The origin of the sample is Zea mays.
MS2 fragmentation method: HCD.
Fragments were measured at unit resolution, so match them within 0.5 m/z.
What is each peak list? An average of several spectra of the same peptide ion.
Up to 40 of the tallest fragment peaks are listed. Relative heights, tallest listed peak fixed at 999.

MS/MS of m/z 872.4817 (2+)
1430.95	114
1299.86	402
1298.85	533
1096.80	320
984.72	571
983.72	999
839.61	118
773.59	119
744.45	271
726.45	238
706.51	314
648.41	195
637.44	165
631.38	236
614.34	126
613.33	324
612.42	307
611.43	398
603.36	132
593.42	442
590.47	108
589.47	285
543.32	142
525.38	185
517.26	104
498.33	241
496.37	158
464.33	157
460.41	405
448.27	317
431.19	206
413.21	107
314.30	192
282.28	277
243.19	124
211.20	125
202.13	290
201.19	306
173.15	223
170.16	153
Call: ISNMDSLLPALEISIK 90%
Chemical formula: C77H134N18O25S | Theoretical neutral mass: 1742.9488 Da | Stretches of unproven order: I1-S2, N3-M4, D5-S6, L8-P9, A10-L11, I13-K16
Explained peaks: 983.72 = y9, 984.72 = y9 isotope, 1298.85 = y12, 460.41 = y4, 1299.86 = y12 isotope, 1096.80 = y10, 706.51 = y13-H2O++, 201.19 = b2, 589.47 = y5, 744.45 = b7-NH3, 631.38 = b6-NH3, 173.15 = a2, 648.41 = b6, 543.32 = b5-H2O, 243.19 = y2-NH3, 773.59 = y7, 590.47 = y5 isotope